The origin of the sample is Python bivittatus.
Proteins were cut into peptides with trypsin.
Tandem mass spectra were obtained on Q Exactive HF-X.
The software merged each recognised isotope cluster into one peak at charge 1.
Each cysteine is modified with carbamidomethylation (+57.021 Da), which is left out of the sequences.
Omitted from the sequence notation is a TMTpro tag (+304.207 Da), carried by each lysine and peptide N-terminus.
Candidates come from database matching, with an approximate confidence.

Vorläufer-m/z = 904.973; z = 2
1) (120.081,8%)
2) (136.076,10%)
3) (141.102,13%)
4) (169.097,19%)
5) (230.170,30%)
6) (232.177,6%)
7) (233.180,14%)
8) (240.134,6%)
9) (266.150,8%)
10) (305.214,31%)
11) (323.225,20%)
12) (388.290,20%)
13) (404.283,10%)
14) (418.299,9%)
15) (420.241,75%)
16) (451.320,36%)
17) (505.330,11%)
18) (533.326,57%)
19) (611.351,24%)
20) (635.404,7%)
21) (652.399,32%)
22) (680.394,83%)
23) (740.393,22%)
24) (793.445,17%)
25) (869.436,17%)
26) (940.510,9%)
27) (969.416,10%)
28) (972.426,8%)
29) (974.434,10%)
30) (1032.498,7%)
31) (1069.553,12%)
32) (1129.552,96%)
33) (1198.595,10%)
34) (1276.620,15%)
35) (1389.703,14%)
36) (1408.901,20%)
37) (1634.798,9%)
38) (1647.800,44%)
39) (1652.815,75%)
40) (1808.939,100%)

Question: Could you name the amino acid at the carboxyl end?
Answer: Lysine [K].

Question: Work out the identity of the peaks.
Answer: 451.32 (y_1), 611.35 (y_2), 740.39 (y_3), 869.44 (y_4), 1032.50 (y_5), 1129.55 (y_6), 1276.62 (y_7), 1389.70 (y_8), 420.24 (b_1), 533.33 (b_2), 680.39 (b_3), 940.51 (b_5), 1069.55 (b_6), 1198.60 (b_7), 505.33 (a_2), 652.40 (a_3), 1808.94 (p), 120.08 (Imm-F), 136.08 (Imm-Y), 305.21 (intact tag)

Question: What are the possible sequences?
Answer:
* DLFPYEECK, probability 99%

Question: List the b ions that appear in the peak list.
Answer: b1, b2, b3, b5, b6 and b7.

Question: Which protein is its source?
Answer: Hepatoma-derived growth factor (HDGF, A0A9F5IPN4), residues 30 to 38.

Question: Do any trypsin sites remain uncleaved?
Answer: None.